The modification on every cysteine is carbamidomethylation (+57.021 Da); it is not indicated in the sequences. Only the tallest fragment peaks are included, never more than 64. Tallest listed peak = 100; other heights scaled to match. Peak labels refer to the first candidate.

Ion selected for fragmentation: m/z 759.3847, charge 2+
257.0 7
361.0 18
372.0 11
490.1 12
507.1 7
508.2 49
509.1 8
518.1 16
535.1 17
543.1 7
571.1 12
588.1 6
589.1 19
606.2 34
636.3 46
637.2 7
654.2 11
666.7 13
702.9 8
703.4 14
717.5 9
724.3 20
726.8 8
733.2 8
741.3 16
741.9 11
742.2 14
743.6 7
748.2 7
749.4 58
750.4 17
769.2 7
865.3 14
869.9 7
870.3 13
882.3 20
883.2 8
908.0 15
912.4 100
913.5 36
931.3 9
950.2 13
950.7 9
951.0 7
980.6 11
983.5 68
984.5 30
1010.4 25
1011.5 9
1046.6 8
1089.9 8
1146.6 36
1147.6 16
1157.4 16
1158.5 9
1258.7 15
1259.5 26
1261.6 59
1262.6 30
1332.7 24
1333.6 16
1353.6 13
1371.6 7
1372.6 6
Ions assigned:
912.4 y7+
983.5 y8+
1261.6 y10+
749.4 y6+
508.2 y4+
636.3 y5+
1146.6 y9+
913.5 y7+ isotope
606.2 b6+
1262.6 y10+ isotope
984.5 y8+ isotope
1010.4 b9+
1332.7 y11+
882.3 b8+
589.1 b6-NH3+
535.1 b5+
518.1 b5-NH3+
1333.6 y11+ isotope
1147.6 y9+ isotope
1157.4 b10+
741.3 a7+
865.3 b8-NH3+
1353.6 b12-H2O+
666.7 y11++
372.0 b4+
1011.5 b9+ isotope
1158.5 b10+ isotope
509.1 y4+ isotope
883.2 b8+ isotope
769.2 b7+
257.0 b3+
507.1 a5+
637.2 y5+ isotope
1371.6 b12+
588.1 b6-H2O+
1372.6 b12+ isotope
Rank 1: NAADYAYLQFTIK, high
Molecular formula: C71H104N16O21; Monoisotopic mass: 1516.7562 Da; Precursor mass error: -0.9 ppm; Share of listed intensity explained: 73%; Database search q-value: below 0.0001; Order taken from the database: N1-A2, T11-I12

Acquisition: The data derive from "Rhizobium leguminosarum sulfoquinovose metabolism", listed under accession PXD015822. The sample was sourced from Rhizobium cf. leguminosarum. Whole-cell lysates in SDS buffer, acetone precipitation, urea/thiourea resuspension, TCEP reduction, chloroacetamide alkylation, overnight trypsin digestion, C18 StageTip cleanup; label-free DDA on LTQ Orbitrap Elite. Experimental condition: material: whole cell lysate; treatment: sulfoquinovose. Cleavage enzyme: trypsin. Instrument and fragmentation method: LTQ Orbitrap Elite, CID. Fragment m/z values are accurate only to about 0.5.